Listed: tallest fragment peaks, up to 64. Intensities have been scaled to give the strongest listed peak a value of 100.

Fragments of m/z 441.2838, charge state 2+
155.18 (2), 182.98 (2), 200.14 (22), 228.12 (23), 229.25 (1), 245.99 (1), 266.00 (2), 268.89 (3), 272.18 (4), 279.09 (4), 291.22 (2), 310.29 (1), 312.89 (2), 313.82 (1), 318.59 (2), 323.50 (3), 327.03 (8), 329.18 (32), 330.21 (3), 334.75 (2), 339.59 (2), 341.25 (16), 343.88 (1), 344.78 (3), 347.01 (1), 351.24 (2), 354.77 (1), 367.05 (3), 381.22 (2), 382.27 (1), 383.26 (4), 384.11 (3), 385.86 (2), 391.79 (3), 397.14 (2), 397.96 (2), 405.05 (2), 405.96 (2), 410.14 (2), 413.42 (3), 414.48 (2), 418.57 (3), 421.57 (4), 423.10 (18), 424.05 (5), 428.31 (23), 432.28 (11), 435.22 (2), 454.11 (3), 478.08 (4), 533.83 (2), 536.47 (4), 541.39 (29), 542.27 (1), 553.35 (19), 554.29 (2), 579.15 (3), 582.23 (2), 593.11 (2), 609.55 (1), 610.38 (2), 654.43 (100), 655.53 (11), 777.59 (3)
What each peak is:
- 272.18: y2
- 329.18: y3
- 428.31: y4
- 541.39: y5
- 654.43: y6
- 228.12: b2
- 341.25: b3
- 553.35: b5
- 610.38: b6
- 200.14: a2
- 432.28: p-H2O^2
- 542.27: y5 13C
- 554.29: b5 13C
- 655.53: y6 13C
Likeliest peptide: NILLVGPR
Confidence in the match: 99%
Mods: none | Theoretical neutral mass: 880.5494 Da | Error: +4.1 ppm | Matched intensity: 68% | Bond coverage: 5 of 7 | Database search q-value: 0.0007 | Protein match: Uncharacterized protein (Tb07.13M20.240, Q57YB8) | Position in protein: 385-392 | Organism: Trypanosoma brucei

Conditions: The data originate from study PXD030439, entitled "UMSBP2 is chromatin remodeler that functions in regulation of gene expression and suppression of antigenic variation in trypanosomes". Derived from Trypanosoma brucei. Conditions of this sample: material: cell lysate; treatment: affinity pull-down with TbUMSBP2 bait; extract: high-salt eluate, SDS-PAGE gel band, tryptic digest. Digestion was done with trypsin. Instrument: LTQ Orbitrap (fragmentation by CID). Fragment tolerance: 0.5 m/z.